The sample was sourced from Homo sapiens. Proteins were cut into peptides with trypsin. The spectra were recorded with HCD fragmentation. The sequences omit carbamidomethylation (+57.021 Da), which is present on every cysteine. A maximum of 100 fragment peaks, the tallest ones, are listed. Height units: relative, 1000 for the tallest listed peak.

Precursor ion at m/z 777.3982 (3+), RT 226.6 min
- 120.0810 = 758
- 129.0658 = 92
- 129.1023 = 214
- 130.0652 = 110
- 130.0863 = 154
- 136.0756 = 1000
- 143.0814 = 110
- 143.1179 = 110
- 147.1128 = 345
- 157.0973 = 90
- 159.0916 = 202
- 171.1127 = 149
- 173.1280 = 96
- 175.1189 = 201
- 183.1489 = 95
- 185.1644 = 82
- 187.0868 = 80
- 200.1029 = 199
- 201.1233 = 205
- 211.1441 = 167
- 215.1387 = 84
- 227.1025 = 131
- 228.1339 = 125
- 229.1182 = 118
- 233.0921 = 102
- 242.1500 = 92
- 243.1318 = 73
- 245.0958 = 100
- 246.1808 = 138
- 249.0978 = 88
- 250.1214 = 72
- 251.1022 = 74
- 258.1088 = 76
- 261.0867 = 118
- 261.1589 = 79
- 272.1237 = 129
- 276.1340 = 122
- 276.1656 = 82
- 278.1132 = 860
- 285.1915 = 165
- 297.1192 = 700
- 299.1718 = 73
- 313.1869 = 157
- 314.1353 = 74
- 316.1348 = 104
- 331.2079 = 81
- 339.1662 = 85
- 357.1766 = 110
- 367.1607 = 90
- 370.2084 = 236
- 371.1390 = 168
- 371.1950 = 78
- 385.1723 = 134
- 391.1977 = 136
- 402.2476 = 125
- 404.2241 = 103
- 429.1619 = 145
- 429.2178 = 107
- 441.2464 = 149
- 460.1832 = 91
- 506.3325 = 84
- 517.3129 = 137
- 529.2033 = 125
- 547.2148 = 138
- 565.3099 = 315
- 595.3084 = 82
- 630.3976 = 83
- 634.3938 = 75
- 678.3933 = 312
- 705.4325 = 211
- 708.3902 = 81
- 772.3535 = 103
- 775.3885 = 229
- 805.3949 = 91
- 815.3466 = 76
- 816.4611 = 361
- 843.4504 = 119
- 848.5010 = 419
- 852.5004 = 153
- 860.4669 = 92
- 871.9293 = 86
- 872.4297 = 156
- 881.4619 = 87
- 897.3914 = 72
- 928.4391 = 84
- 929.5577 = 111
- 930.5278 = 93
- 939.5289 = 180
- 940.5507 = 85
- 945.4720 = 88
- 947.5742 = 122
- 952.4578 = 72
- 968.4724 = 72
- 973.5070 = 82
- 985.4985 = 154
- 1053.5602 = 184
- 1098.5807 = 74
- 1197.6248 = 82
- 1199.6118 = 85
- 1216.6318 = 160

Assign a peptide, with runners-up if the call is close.
(carb)-VGIGAFPTEQDNEIGELLQTR
Reliability: 90%

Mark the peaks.
  175.1189 y1
  276.1656 y2
  404.2241 y3
  517.3129 y4
  630.3976 y5
  816.4611 y7
  871.9293 y15++
  945.4720 y16++
  143.0814 b1
  200.1029 b2
  313.1869 b3
  370.2084 b4
  441.2464 b5
  285.1915 a3
  120.0810 imm. F
  872.4297 y15++ isotope

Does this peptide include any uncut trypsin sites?
No missed sites.

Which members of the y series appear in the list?
y1, y2, y3, y4, y5, y7, y15 and y16.

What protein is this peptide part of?
Adenylosuccinate synthetase isozyme 2 (ADSS2, P30520), residues 304 to 324.

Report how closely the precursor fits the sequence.
Computed m/z 777.3923, giving +7.6 ppm error.